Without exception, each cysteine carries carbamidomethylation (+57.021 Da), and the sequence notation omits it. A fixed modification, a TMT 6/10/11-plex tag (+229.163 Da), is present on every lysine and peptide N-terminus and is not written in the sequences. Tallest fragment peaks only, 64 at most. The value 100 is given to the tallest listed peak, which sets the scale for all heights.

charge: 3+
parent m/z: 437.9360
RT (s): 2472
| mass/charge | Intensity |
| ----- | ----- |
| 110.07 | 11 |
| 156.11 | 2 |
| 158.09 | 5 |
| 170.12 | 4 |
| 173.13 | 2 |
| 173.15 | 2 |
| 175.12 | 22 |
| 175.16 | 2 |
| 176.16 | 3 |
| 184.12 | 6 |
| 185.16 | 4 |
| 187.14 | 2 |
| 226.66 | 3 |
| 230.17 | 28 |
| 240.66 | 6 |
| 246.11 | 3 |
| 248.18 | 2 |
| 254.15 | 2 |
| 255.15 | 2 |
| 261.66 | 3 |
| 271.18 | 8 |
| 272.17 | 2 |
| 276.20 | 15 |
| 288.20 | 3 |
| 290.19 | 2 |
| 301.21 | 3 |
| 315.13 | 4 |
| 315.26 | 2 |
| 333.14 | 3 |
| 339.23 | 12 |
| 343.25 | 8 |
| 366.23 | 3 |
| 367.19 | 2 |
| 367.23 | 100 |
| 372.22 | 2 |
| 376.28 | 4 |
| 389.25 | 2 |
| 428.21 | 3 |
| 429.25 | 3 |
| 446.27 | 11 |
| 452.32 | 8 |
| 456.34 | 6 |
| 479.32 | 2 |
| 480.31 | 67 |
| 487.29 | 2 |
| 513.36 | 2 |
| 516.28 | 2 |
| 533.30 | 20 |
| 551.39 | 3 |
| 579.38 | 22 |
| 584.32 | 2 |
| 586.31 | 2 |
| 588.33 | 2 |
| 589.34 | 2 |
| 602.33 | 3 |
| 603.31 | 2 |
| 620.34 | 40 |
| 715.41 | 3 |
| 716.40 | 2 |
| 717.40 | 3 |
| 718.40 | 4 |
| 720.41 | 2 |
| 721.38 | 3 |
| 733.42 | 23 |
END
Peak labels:
175.12 y1
288.20 y2
389.25 y3
446.27 y4
533.30 y5
620.34 y6
733.42 y7
367.23 b1
184.12 b1²⁺
480.31 b2
240.66 b2²⁺
579.38 b3
290.19 b3²⁺
158.09 y1-NH3
271.18 y2-NH3
372.22 y3-NH3
429.25 y4-NH3
516.28 y5-NH3
602.33 y6-H2O
603.31 y6-NH3
715.41 y7-H2O
339.23 a1
452.32 a2
551.39 a3
246.11 internal SGT
333.14 internal SSGT
110.07 immonium H
230.17 cleaved tag
Top candidate: HLVLSSGTLR
Reliability: firm
Mods: only the fixed ones
Molecular formula: C55[13C]4H103N16[15N]O16
Calculated monoisotopic mass: 1310.7873 Da
Mass error: -0.9 ppm
Backbone bonds with an ion: 9 of 9
Measured neutral mass: 1310.786 Da
Stretches of unproven order: none

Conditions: Species listed for the study: Homo sapiens and Mus musculus. Experimental condition: method: TMT isobaric labelling, high pH reversed-phase fractionation, nanoLC-MS/MS DDA; fraction: fraction 3. Protease used: trypsin. MS/MS fragmentation: HCD.